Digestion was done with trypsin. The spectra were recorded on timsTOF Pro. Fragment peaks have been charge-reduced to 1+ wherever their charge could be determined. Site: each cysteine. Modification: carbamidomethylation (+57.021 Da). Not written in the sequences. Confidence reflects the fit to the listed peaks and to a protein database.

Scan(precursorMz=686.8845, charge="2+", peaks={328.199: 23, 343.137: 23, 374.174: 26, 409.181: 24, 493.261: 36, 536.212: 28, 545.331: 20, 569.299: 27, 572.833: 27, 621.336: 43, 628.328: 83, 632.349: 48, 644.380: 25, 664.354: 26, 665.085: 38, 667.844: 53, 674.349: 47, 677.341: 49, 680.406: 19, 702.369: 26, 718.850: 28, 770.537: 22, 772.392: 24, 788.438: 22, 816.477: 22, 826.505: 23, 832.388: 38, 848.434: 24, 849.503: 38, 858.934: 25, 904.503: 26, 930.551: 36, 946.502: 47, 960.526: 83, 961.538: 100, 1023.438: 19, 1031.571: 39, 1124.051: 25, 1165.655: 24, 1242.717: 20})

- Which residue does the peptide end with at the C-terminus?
  Lysine (K)

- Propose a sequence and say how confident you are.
  1) IDLAGSALSGILDK (confidence 0.99)

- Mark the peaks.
  545.331 = y5; 572.833 = y12^2; 621.336 = y13-18^2; 628.328 = b7; 632.349 = y6; 816.477 = y8; 960.526 = y10; 1031.571 = y11

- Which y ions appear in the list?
  y5, y6, y8, y10, y11 and y12.